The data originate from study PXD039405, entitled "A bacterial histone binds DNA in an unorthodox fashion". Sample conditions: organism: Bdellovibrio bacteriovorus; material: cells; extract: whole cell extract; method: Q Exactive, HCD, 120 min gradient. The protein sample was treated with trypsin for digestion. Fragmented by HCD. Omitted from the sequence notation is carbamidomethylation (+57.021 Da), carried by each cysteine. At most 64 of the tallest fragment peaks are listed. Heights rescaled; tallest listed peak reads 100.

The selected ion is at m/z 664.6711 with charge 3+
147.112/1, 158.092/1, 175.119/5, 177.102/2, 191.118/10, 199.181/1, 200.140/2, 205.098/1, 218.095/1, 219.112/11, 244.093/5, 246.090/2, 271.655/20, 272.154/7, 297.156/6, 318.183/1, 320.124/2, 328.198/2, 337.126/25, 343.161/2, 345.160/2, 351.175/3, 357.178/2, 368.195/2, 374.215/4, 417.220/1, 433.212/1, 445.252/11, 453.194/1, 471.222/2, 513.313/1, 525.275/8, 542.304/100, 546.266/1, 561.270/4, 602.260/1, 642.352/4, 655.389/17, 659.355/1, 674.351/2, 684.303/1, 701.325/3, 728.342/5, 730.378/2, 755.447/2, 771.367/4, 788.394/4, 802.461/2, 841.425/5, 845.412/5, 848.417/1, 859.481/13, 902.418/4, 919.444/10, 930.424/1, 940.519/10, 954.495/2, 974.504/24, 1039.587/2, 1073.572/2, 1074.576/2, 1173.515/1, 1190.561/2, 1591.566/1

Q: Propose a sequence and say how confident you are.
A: AFVDQINMVDGFLPAQAR
Assignment confidence: 99%

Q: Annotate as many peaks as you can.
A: y1+ +R (175.12), y3+ +QA (374.22), y4+ +A (445.25), y5+ +P (542.30), y5++ (271.66), y6+ +L (655.39), y6++ (328.20), y7+ +F (802.46), y8+ +G (859.48), y9+ +D (974.50), y10+ +V (1073.57), b2+ +AF (219.11), b3+ +V (318.18), b4+ +D (433.21), b5+ +Q (561.27), b6+ +I (674.35), b7+ +N (788.39), b8+ +M (919.44), b11+ +VDG (1190.56), y1-NH3+ (158.09), y5-NH3+ (525.28), b7-NH3+ (771.37), b8-NH3+ (902.42), b11-NH3+ (1173.52), a2+ (191.12), GF-CO internal (177.10), GF internal (205.10), NM-CO internal (218.10), DQ internal (244.09), NM internal (246.09), PAQ internal (297.16), DGF internal (320.12), VDQ internal (343.16), NMV internal (345.16), DQI internal (357.18), PAQA internal (368.20), DQIN internal (471.22), y10+ isotope (1074.58)
Probably mixed in: M[Oxidation]PNLNAALIVGQLEQLPR (3+, m/z 665.03): y4+ (513.31), b7+ (728.34), y6+ (755.45), b8+ (841.43), y8+ (940.52), y9+ (1039.59)